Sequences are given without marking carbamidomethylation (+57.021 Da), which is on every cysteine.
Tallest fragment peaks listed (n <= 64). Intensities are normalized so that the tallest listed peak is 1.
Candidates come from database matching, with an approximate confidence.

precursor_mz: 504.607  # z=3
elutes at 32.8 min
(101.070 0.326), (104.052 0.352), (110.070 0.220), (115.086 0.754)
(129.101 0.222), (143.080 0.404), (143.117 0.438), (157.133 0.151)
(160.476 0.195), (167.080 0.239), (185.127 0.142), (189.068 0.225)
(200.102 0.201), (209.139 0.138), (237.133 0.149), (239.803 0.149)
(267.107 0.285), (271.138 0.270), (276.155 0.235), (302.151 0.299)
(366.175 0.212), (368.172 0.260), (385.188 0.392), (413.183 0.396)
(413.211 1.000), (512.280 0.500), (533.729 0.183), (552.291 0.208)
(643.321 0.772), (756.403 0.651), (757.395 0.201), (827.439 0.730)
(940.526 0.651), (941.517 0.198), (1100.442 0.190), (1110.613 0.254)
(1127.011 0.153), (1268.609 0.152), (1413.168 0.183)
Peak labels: y2 +EK (276.155); y3 +H (413.211); y4 +V (512.280); y5 +M (643.321); y7 +AL (827.439); y8 +L (940.526); y10 +GI (1110.613); b2 +AA (143.080); b3 +Q (271.138); b8 (756.403); y1-H2O (129.101); a2 (115.086); int LA-CO (157.133); int LA (185.127); int MG (189.068); int AQ (200.102); int VH-CO (209.139); int VH (237.133); int HE (267.107); int MGI (302.151); int VHE (366.175); int MVH (368.172); immonium Q (101.070); immonium M (104.052); immonium H (110.070)
Assignment: AAQMGILALMVHEK
Chance of being right: 0.99
Mods: none | Chemical formula: C66H114N18O18S2 | Calculated mass: 1510.8000 Da | Intensity explained: 74% | Bond coverage: 10 of 13 | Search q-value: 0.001 | Observed mass: 1510.799 Da | Order taken from the database: G5-I6, E13-K14

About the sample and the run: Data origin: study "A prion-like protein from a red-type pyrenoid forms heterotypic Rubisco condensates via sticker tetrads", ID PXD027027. Organism: Phaeodactylum tricornutum CCAP 1055/1. Mid-log cultures (optionally DSP-crosslinked) lysed with glass beads; soluble fraction immunoprecipitated with anti-Rubisco on Protein A resin; SDS elution, concentrated in blocking SDS gel, in-gel digestion; LC-MS/MS on Q Exactive. The sample: strain: CCAP 1055/1; material: cells, soluble lysate fraction; extract: anti-Rubisco co-immunoprecipitation; treatment: DSP crosslinking. Proteins were cut into peptides with trypsin. Note that the data were acquired on Q Exactive with HCD fragmentation.